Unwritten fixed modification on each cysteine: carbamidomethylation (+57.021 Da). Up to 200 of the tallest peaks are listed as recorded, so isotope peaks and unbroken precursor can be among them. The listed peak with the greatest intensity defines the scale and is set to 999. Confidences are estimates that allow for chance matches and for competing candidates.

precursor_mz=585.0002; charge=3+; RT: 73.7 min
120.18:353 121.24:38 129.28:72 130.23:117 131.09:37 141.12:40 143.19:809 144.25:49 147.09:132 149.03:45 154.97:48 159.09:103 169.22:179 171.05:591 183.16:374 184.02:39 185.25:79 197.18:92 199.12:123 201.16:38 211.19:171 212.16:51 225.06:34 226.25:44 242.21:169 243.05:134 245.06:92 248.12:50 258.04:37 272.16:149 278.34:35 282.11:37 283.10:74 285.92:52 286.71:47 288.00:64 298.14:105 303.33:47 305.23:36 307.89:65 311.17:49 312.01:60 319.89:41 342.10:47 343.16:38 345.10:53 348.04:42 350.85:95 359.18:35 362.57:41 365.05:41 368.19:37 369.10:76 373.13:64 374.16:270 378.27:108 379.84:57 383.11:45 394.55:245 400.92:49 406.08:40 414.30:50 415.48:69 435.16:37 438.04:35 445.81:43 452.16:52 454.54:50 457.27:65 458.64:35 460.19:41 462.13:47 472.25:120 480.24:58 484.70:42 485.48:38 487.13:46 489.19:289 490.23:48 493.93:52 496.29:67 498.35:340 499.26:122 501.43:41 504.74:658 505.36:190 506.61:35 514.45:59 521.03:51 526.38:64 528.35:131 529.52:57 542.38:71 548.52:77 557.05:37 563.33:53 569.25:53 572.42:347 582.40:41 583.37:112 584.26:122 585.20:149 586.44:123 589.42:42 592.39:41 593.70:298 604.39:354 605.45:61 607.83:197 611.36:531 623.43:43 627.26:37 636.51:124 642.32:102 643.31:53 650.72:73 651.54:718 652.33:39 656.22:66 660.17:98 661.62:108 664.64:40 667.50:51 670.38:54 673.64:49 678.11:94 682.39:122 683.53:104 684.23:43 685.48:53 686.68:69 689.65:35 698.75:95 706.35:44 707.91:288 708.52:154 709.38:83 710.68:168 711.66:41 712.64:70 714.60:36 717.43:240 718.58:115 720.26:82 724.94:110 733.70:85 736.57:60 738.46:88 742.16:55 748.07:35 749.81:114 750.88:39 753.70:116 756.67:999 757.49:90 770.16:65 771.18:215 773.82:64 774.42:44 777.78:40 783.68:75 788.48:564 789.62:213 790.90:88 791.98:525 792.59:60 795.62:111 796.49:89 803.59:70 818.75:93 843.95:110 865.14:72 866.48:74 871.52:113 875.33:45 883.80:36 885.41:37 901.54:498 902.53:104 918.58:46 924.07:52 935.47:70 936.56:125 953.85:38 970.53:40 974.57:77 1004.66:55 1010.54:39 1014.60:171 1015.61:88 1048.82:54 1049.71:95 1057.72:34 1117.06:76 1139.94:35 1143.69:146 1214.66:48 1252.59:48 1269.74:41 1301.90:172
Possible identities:
1. GLAPLSAELIALDDARK, 99%
Modifications: none | Chemical formula: C77H133N21O25 | Precursor error: +0.4 ppm | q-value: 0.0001 | Measured neutral mass: 1751.979 Da | Residues the ladder does not order: G1-L2
Ions assigned: 143.19 a2+, 147.09 y1+, 171.05 b2+, 242.21 b3+, 303.33 y2+, 374.16 y3+, 472.25 y4-NH3+ or y13+++, 489.19 y4+, 490.23 y4+ M+1, 504.74 y14+++, 572.42 y10++, 604.39 y5+, 605.45 y5+ M+1, 607.83 y11++, 651.54 y12++, 707.91 y13++, 717.43 y6+, 718.58 y6+ M+1, 756.67 y14++, 788.48 y7+, 789.62 y7+ M+1, 791.98 y15++, 901.54 y8+, 902.53 y8+ M+1, 1014.60 y9+, 1015.61 y9+ M+1, 1143.69 y10+, 1214.66 y11+, 1301.90 y12+

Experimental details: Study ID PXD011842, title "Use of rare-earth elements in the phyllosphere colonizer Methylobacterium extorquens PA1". Derived from Methylorubrum extorquens PA1. Recorded for this sample: strain: PA1; material: bacterial cells. The peptides result from digestion with trypsin. The measurements used Orbitrap Fusion as the mass spectrometer and HCD for fragmentation. Fragments were measured at unit resolution, so match them within 0.5 m/z.